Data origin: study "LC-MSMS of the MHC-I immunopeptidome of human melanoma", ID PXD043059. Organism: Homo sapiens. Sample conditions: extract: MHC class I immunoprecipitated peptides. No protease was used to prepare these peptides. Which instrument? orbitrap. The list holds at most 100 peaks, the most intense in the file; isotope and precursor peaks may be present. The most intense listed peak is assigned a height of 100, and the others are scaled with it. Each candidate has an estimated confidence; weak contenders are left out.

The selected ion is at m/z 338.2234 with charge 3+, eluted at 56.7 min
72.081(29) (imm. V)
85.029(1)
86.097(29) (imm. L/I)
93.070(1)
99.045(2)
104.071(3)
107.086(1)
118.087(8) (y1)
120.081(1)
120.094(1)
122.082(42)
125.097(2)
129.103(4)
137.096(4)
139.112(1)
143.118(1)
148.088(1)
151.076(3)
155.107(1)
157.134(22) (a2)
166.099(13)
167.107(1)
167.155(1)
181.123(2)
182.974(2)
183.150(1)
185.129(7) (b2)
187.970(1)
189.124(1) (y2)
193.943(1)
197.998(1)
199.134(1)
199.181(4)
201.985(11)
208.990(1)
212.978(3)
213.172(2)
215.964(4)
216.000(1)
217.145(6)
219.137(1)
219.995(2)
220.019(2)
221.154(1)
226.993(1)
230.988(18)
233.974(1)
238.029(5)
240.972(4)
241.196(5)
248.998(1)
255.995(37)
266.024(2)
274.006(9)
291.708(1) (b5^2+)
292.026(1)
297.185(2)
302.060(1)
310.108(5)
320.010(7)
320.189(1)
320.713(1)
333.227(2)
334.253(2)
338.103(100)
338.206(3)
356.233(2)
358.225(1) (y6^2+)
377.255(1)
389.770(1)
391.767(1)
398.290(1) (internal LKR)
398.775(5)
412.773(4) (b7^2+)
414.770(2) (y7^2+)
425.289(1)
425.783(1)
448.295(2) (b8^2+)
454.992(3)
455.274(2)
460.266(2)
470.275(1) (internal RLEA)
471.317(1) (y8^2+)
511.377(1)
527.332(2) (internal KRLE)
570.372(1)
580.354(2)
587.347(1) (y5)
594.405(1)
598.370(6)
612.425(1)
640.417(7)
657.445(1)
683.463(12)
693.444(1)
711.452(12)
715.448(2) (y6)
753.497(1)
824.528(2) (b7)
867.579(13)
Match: ALLKRLEAV (confidence 0.95); else ALLKRELAV (confidence 0.05)
Chemical formula: C46H85N13O12 | Bonds covered: 7 of 8 | Protein match: Cilia- and flagella-associated protein 97 (CFAP97, Q9P2B7) | Position in protein: 441-449 | Species: Homo sapiens | Observed mass: 1011.648 Da | Order not shown by the fragments: L6-E7